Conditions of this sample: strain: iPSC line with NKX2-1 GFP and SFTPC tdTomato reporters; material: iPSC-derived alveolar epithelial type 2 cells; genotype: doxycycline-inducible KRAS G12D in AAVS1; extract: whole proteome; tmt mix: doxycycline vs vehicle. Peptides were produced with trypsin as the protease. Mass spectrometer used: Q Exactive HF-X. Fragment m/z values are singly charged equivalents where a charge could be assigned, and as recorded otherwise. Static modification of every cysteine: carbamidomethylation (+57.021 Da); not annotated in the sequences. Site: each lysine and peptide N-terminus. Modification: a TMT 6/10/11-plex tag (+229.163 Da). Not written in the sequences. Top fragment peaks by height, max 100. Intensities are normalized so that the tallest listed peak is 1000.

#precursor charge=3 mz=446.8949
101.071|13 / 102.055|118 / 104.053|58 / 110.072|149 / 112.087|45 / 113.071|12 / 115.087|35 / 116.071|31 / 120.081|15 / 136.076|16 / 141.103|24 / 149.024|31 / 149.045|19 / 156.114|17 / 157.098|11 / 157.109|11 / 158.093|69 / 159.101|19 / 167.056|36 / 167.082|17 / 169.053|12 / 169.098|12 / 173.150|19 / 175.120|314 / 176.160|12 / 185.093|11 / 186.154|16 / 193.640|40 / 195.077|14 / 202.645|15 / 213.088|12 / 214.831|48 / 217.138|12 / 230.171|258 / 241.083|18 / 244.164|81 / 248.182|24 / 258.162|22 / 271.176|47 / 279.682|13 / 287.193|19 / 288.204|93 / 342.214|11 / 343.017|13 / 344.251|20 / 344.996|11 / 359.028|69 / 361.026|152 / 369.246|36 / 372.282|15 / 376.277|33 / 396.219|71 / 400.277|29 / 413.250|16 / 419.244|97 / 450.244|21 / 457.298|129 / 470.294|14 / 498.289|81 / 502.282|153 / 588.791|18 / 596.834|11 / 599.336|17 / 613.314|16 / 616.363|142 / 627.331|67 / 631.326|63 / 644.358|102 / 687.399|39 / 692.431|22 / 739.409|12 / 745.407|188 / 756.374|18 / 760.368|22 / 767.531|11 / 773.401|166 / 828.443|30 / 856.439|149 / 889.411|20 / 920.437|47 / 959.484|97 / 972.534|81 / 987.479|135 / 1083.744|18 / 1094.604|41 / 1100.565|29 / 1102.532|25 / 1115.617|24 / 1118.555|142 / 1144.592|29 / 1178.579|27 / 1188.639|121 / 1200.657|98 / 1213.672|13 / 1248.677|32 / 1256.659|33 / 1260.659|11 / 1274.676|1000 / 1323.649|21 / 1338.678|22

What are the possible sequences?
REEEM(ox)MIR (prob. 0.99)

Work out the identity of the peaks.
175.120 = y1+; 230.171 = tag ion; 745.407 = a4+; 773.401 = b4+; 502.282 = y4-CH4SO+; 856.439 = b5-CH4SO+; 616.363 = a3+; 987.479 = b6-CH4SO+; 102.055 = imm(E); 644.358 = b3+; 419.244 = y3+; 288.204 = y2+; 498.289 = b2-NH3+; 158.093 = y1-NH3+; 627.331 = b3-NH3+; 631.326 = y5-CH4SO+; 104.053 = imm(M); 920.437 = b5+; 271.176 = y2-NH3+; 112.087 = imm(R-NH3); 193.640 = b1++; 1100.565 = b7-CH4SO+; 1338.678 = precursor+; 760.368 = y6-CH4SO+; 258.162 = b2++; 889.411 = y7-CH4SO+; 756.374 = b4-NH3+; 157.109 = y1-H2O+